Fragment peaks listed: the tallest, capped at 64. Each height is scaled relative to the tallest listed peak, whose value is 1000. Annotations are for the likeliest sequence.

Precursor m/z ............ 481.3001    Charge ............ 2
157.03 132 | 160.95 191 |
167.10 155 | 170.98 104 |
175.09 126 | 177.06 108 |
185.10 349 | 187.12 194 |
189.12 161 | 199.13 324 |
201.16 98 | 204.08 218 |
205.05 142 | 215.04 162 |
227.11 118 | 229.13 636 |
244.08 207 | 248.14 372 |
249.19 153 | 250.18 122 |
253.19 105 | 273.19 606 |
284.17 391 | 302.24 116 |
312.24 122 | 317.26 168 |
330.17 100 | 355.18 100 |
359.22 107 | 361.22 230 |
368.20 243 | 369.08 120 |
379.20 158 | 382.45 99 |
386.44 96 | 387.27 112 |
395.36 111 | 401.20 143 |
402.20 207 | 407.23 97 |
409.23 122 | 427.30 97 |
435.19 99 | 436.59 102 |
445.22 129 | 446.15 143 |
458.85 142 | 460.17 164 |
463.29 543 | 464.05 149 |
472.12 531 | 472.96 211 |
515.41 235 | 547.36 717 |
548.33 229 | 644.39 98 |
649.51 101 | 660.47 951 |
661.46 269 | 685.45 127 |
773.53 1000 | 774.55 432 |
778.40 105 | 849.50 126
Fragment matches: {"248.14": "y2", "361.22": "y3", "460.17": "y4", "547.36": "y5", "660.47": "y6", "773.53": "y7", "189.12": "b2", "302.24": "b3", "170.98": "b2-H2O", "284.17": "b3-H2O", "387.27": "y7 2+ or a4", "472.12": "p-H2O 2+", "548.33": "y5 13C", "661.46": "y6 13C", "774.55": "y7 13C"}
Call: STLLSVITK
Confidence in the match: 99%
PTMs: none; Chemical formula: C43H80N10O14; Matched intensity: 40%; Bonds covered: 6 of 8; Residues whose order the peaks leave open: S1-T2, T8-K9

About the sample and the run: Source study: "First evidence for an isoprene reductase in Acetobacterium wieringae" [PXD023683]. Sample conditions: organism: enrichment culture (Acetobacterium wieringae and Comamonas sp.); material: cells; medium: H2/bicarbonate minimal medium; treatment: isoprene; time: 10 days. The protein sample was treated with trypsin for digestion. Acquired on Orbitrap Fusion Lumos with HCD. Fragments were measured at unit resolution, so match them within 0.5 m/z.